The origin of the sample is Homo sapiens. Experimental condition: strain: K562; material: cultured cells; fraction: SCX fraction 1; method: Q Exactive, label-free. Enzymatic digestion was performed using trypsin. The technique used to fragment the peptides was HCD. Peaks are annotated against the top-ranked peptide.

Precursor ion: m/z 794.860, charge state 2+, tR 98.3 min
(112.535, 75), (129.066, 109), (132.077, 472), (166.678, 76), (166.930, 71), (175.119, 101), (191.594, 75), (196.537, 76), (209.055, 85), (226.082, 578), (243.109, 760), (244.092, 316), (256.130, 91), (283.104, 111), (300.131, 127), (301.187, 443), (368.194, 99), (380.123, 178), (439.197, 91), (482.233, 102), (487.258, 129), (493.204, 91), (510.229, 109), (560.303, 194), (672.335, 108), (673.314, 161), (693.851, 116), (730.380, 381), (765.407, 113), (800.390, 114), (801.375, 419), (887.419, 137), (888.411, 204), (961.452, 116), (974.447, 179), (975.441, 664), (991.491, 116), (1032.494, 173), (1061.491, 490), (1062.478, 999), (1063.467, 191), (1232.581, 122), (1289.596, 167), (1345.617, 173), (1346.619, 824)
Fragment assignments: {"301.187": "y3", "487.258": "y5", "673.314": "y7", "801.375": "y9", "888.411": "y10", "975.441": "y11", "1062.478": "y12", "1232.581": "y14", "1289.596": "y15", "1346.619": "y16", "243.109": "b2", "300.131": "b3", "226.082": "b2-NH3", "283.104": "b3-NH3", "510.229": "b6-NH3", "129.066": "int GA", "244.092": "int GEG"}
Peptide candidates:
1. NQGGGLSSSGAGEGQ(deam)GPK | 0.99
From protein: Bifunctional glutamate/proline--tRNA ligase (EPRS1, P07814) | Residues: 992-1009 | Species: Homo sapiens